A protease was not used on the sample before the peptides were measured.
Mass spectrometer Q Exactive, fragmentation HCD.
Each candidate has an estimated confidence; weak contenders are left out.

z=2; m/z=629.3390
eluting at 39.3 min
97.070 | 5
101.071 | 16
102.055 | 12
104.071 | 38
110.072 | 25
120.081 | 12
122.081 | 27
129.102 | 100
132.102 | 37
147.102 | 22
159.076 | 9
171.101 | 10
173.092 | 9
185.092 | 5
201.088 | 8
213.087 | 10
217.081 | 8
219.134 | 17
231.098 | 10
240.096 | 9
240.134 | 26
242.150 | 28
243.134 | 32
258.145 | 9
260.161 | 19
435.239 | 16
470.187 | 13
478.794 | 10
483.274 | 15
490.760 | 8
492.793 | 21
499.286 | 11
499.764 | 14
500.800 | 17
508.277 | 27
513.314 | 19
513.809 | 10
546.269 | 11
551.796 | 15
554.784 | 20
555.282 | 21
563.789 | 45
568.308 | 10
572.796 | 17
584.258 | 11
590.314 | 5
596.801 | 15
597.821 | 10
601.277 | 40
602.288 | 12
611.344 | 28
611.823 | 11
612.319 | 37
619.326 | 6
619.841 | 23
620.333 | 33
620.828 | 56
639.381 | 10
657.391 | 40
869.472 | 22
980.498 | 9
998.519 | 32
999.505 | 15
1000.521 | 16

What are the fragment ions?
132.102 = y1+ +L, 260.161 = y2+ +Q, 601.277 = y5+ +PDE, 1000.521 = y9+, 258.145 = b2+ +KE, 657.391 = b6+, 869.472 = b8+ +PD, 435.239 = b8++, 998.519 = b9+ +E, 499.764 = b9++, 563.789 = b10++ +Q, 242.150 = y2-H2O+, 243.134 = y2-NH3+, 584.258 = y5-NH3+, 240.134 = b2-H2O+, 639.381 = b6-H2O+, 980.498 = b9-H2O+, 490.760 = b9-H2O++, 554.784 = b10-H2O++, 555.282 = b10-NH3++, 620.333 = parent-H2O++, 620.828 = parent-NH3++, 159.076 = int(GT), 185.092 = int(PD-CO), 213.087 = int(PD), 470.187 = int(PDEQ), 101.071 = Q immonium, 102.055 = E immonium

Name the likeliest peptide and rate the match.
1. KEKLGTPDEQL | 0.99

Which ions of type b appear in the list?
b2, b6, b8, b9 and b10.

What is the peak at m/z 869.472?
The identity of the m/z 869.472 peak is b8+: the first 8 residues (KEKLGTPD), charge 1+.

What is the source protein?
Stalled ribosome sensor GCN1 (GCN1, Q92616), residues 2121 to 2131.

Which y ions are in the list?
y1, y2, y5 and y9.